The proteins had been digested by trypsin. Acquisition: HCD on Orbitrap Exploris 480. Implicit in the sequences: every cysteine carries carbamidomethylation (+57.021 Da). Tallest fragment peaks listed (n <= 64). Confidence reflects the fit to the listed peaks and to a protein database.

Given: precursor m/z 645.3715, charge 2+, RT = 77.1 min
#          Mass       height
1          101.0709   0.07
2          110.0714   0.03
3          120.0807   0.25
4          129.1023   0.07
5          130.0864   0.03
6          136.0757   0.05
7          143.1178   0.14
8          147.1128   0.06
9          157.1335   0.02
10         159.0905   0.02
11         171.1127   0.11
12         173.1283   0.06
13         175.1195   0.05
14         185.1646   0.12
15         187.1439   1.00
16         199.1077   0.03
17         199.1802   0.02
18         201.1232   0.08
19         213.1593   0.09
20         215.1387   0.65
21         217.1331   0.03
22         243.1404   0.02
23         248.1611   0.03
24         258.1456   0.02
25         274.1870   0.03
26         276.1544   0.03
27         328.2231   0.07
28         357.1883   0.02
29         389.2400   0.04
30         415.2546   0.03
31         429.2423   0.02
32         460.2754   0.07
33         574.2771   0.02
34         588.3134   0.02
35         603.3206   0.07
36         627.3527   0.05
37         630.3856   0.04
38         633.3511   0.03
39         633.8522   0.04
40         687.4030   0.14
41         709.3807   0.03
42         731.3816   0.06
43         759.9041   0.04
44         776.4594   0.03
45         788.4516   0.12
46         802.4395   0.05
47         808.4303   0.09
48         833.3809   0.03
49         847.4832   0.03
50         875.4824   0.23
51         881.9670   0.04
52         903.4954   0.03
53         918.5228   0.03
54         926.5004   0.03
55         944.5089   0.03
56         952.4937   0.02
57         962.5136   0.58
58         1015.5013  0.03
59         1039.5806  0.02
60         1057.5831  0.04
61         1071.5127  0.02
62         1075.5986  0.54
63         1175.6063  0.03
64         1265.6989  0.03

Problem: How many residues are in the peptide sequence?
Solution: It has 13 residues.

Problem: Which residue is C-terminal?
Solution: K (lysine).

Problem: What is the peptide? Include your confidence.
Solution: TIISSTGGIALEK, confident

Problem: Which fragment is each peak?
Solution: y1 +K = 147.1128 | y2 +E = 276.1544 | y3 +L = 389.2400 | y4 +A = 460.2754 | y6 +GI = 630.3856 | y7 +G = 687.4030 | y8 +T = 788.4516 | y9 +S = 875.4824 | y10 +S = 962.5136 | y11 +I = 1075.5986 | b2 +TI = 215.1387 | b3 +I = 328.2231 | b4 +S = 415.2546 | y1-H2O = 129.1023 | y1-NH3 = 130.0864 | y2-H2O = 258.1456 | y9-H2O 2+ = 429.2423 | y10-H2O = 944.5089 | y11-H2O = 1057.5831 | a2 = 187.1439 | GI-CO internal = 143.1178 | GI internal = 171.1127 | IS-CO internal = 173.1283 | IS internal = 201.1232

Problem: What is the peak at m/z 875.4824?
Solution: m/z 875.4824: y9, the last 9 residues (STGGIALEK), charge 1+.

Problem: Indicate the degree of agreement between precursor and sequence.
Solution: The theoretical value, m/z 645.3692, yields a relative error of +3.6 ppm.

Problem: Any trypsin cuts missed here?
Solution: No missed sites.